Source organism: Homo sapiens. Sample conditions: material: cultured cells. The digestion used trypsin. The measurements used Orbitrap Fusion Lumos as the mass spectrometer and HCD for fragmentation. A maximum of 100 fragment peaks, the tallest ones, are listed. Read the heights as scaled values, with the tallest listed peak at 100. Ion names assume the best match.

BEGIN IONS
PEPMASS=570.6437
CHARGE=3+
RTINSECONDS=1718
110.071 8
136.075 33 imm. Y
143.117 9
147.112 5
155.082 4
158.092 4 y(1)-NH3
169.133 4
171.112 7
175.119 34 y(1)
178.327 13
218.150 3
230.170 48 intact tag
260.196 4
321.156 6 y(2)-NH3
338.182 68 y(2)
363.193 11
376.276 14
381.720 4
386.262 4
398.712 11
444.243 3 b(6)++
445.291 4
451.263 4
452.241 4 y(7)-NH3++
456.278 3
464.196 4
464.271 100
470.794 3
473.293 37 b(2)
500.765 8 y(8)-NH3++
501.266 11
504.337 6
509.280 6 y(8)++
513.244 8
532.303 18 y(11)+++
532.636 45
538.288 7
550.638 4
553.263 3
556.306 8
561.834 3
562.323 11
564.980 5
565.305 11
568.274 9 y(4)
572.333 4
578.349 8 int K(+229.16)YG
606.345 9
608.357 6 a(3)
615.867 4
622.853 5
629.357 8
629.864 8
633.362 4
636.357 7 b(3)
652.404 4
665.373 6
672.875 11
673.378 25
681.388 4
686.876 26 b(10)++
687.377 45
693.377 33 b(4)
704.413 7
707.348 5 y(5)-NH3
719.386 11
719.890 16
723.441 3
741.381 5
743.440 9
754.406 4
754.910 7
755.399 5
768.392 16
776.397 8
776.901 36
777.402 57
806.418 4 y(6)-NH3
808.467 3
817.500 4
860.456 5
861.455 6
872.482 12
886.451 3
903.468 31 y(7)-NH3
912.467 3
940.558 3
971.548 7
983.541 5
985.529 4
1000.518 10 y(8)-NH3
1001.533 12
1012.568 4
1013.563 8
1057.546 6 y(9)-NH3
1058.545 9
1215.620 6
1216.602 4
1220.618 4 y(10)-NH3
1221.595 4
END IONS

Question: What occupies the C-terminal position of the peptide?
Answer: R (arginine).

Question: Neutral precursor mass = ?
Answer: That works out to 1708.909 Da: (m/z − 1.00728) × 3.

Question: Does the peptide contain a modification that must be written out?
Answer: Yes, it has a TMT 6/10/11-plex tag on K2.

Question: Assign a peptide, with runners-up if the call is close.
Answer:
* DK(+229.16)YGPPVRTEYR [99%]